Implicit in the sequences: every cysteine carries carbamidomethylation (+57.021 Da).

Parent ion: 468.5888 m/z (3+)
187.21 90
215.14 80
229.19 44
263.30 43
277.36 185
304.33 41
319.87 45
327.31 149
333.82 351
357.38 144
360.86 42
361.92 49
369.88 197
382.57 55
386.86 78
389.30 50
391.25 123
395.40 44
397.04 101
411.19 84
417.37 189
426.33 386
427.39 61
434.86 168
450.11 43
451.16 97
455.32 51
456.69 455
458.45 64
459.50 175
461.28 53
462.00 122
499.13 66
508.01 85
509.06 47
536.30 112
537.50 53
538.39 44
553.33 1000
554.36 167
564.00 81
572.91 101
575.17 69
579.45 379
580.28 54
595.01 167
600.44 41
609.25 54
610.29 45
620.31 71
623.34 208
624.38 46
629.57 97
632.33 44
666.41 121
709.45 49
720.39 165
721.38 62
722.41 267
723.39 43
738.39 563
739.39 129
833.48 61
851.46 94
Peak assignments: y3 389.30 | y4 536.30 | y5 623.34 | y6 738.39 | y6(2+) 369.88 | y7 851.46 | y7(2+) 426.33 | b3 327.31 | b5 553.33 | b5(2+) 277.36 | b6 666.41 | b6(2+) 333.82 | b7(2+) 391.25 | b8(2+) 434.86 | b10(2+) 572.91 | b11(2+) 629.57 | y6-H2O 720.39 | y7-H2O 833.48 | y7-H2O(2+) 417.37 | b10-H2O(2+) 564.00 | b5+i 554.36 | y6+i 739.39
Best hit: RVAPEIDSFELK (confidence 0.99)
Molecular formula: C63H102N16O20
Calculated mass: 1402.7456 Da
Precursor error: -0.8 ppm
Cleavages seen: 8 of 11
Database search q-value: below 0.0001
Observed mass: 1402.745 Da
Residues the ladder does not order: R1-A3, P4-E5

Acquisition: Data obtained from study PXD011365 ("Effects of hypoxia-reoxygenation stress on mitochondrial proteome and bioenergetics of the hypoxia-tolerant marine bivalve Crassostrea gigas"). The sample was obtained from Magallana gigas. Sample details: material: gill mitochondria; extract: phosphoprotein-enriched mitochondrial proteins. The proteins underwent trypsin digestion. Expect fragment mass errors of up to 0.5 m/z.